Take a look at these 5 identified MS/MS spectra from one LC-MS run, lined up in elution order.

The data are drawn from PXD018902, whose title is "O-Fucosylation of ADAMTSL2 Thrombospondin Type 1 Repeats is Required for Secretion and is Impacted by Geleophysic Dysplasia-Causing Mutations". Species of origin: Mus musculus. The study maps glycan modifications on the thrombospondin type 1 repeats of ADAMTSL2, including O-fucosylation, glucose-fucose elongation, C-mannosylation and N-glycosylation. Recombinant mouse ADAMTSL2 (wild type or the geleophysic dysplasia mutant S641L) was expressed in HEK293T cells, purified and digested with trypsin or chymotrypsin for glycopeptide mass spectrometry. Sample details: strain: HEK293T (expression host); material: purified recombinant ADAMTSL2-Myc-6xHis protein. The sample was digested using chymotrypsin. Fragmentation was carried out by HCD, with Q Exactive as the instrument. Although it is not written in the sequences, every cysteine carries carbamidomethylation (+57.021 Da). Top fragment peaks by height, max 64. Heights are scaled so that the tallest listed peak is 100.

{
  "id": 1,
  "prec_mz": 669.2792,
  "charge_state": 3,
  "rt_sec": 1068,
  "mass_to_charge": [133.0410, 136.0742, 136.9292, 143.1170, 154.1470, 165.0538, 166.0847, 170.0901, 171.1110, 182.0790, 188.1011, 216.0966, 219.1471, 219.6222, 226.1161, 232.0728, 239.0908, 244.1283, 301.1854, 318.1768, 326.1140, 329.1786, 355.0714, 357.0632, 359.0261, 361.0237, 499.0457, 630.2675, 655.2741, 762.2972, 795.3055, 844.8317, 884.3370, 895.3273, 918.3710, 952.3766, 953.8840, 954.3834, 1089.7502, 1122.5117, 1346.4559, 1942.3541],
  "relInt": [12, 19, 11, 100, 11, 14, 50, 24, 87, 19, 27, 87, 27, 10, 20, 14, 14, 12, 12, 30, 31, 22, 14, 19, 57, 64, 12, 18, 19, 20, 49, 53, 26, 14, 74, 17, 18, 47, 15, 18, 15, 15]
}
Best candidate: VAFVDKCCAADDKEACF [0.99]
Fragment annotation: 166.0847 y1, 326.1140 y2, 884.3370 y7, 795.3055 y13^2, 844.8317 y14^2, 918.3710 y15^2, 953.8840 y16^2, 171.1110 b2, 318.1768 b3, 143.1170 a2, 232.0728 CA internal, 244.1283 DK internal, 329.1786 KEA internal, 133.0410 immonium C(cam)

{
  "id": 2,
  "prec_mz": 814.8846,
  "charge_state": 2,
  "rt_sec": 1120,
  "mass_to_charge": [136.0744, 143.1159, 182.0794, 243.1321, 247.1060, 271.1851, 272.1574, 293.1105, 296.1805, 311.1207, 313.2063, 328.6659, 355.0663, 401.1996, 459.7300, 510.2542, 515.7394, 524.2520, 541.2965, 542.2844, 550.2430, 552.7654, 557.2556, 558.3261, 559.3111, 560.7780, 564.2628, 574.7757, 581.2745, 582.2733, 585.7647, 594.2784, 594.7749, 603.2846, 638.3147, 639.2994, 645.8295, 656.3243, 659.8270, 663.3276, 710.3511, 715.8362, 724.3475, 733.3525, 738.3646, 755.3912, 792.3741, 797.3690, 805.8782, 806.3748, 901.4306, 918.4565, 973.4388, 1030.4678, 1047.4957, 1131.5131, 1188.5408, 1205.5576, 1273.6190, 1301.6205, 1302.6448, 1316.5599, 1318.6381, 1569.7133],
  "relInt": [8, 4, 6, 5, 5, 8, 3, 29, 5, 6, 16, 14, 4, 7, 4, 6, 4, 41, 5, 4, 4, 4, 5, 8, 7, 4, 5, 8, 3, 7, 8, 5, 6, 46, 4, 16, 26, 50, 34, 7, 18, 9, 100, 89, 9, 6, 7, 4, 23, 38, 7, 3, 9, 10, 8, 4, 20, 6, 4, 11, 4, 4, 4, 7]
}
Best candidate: RRPMDVYETGIEY [0.99]
Fragment annotation: 182.0794 y1, 311.1207 y2, 582.2733 y5, 973.4388 y8, 1316.5599 y11, 313.2063 b2, 541.2965 b4, 656.3243 b5, 755.3912 b6, 918.4565 b7, 459.7300 b7^2, 1047.4957 b8, 524.2520 b8^2, 574.7757 b9^2, 1205.5576 b10, 603.2846 b10^2, 1318.6381 b11, 659.8270 b11^2, 724.3475 b12^2, 293.1105 y2-H2O, 564.2628 y5-H2O, 296.1805 b2-NH3, 638.3147 b5-H2O, 639.2994 b5-NH3, 738.3646 b6-NH3, 901.4306 b7-NH3, 1030.4678 b8-NH3, 515.7394 b8-NH3^2, 1131.5131 b9-NH3, 1188.5408 b10-NH3, 594.2784 b10-H2O^2, 594.7749 b10-NH3^2, 1301.6205 b11-NH3, 715.8362 b12-NH3^2, 805.8782 prec-H2O^2, 806.3748 prec-NH3^2, 243.1321 IE internal, 272.1574 TGI internal, 401.1996 ETGI internal, 136.0744 immonium Y

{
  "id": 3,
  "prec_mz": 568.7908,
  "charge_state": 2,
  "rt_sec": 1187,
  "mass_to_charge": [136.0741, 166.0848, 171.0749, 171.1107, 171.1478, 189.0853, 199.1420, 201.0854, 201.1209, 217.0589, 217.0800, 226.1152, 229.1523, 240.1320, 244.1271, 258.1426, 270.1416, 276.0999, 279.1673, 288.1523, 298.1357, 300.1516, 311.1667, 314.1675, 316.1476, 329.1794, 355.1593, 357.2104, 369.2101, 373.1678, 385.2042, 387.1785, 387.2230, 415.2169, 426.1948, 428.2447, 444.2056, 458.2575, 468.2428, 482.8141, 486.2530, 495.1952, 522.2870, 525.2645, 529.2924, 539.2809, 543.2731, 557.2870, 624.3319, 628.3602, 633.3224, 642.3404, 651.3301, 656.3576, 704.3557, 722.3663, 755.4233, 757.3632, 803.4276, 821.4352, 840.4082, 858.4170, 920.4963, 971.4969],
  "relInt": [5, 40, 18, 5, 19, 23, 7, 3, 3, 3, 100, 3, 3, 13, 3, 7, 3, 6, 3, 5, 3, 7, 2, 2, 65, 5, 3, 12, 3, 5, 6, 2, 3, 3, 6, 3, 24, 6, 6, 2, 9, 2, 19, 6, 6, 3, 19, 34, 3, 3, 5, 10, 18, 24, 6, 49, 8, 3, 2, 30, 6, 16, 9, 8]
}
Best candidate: TDVVAEKDLF [0.99]
Fragment annotation: 166.0848 y1, 279.1673 y2, 522.2870 y4, 651.3301 y5, 722.3663 y6, 821.4352 y7, 920.4963 y8, 217.0800 b2, 316.1476 b3, 415.2169 b4, 486.2530 b5, 858.4170 b8, 971.4969 b9, 633.3224 y5-H2O, 704.3557 y6-H2O, 803.4276 y7-H2O, 298.1357 b3-H2O, 468.2428 b5-H2O, 840.4082 b8-H2O, 189.0853 a2, 288.1523 a3, 387.2230 a4, 458.2575 a5, 171.1107 VA internal, 171.1478 VV-CO internal, 199.1420 VV internal, 201.0854 AE internal, 240.1320 EK-H2O internal, 244.1271 KD internal, 258.1426 EK internal, 300.1516 VAE internal, 311.1667 AEK-H2O internal, 314.1675 DVV internal, 329.1794 AEK internal, 355.1593 EKD-H2O internal, 357.2104 KDL internal, 373.1678 EKD internal, 385.2042 DVVA internal, 428.2447 VAEK internal, 444.2056 AEKD internal

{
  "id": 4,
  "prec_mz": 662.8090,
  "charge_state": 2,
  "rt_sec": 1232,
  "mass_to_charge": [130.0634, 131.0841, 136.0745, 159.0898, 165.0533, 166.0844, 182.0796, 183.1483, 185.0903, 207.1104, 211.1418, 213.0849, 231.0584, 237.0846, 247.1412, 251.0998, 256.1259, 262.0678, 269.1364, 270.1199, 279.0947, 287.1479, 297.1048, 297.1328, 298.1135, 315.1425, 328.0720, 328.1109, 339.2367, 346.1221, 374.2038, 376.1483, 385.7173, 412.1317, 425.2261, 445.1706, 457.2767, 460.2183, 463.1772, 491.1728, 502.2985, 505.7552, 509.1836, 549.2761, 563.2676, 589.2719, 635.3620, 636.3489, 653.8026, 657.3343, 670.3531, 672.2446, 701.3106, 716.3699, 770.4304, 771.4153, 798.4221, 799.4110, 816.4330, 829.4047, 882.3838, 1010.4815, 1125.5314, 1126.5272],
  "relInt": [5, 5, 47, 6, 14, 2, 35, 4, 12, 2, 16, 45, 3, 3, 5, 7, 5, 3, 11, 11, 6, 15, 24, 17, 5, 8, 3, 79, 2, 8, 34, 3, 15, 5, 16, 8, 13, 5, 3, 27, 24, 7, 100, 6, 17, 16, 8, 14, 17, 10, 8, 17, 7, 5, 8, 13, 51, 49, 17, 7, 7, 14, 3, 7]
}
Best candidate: QWKPLYPDDY [0.99]
Fragment annotation: 182.0796 y1, 297.1048 y2, 412.1317 y3, 509.1836 y4, 672.2446 y5, 882.3838 y7, 1010.4815 y8, 315.1425 b2, 816.4330 b6, 279.0947 y2-H2O, 491.1728 y4-H2O, 297.1328 b2-H2O, 298.1135 b2-NH3, 425.2261 b3-H2O, 635.3620 b5-H2O, 636.3489 b5-NH3, 798.4221 b6-H2O, 799.4110 b6-NH3, 505.7552 b8-H2O^2, 1125.5314 b9-H2O, 563.2676 b9-H2O^2, 287.1479 a2, 653.8026 prec-H2O^2, 183.1483 PL-CO internal, 185.0903 PD-CO internal, 211.1418 PL internal, 213.0849 PD internal, 231.0584 DD internal, 328.1109 PDD internal, 339.2367 KPL internal, 374.2038 PLY internal, 376.1483 YPD internal, 502.2985 KPLY internal, 701.3106 PLYPDD internal, 136.0745 immonium Y, 159.0898 immonium W

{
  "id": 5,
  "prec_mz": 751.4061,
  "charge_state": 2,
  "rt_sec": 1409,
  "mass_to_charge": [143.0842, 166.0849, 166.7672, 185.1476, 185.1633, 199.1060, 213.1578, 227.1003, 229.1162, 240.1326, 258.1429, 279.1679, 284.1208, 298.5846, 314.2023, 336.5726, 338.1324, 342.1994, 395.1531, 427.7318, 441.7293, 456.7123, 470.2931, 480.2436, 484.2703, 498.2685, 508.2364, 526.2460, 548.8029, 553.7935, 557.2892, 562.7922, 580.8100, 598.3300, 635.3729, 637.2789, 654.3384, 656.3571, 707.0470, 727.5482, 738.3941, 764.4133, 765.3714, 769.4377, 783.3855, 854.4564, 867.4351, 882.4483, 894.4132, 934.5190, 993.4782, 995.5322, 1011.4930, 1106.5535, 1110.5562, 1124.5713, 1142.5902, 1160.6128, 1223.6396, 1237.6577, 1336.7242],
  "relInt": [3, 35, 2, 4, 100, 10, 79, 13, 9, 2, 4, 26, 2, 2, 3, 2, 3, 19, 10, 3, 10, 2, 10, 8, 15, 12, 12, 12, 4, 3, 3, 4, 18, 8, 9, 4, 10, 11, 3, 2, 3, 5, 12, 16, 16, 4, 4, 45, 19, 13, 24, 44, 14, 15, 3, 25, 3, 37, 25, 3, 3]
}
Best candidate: LVEPEGLEKEVIF [0.99]
Fragment annotation: 166.0849 y1, 279.1679 y2, 635.3729 y5, 764.4133 y6, 934.5190 y8, 1160.6128 y10, 580.8100 y10^2, 213.1578 b2, 342.1994 b3, 738.3941 b7, 867.4351 b8, 995.5322 b9, 498.2685 b9^2, 1124.5713 b10, 562.7922 b10^2, 1223.6396 b11, 1336.7242 b12, 1142.5902 y10-H2O, 1106.5535 b10-H2O, 553.7935 b10-H2O^2, 185.1633 a2, 314.2023 a3, 199.1060 EP-CO internal, 227.1003 EP internal, 229.1162 VE internal, 240.1326 EK-H2O internal, 258.1429 EK internal, 284.1208 PEG internal, 470.2931 KEVI internal, 526.2460 PEGLE internal, 654.3384 PEGLEK internal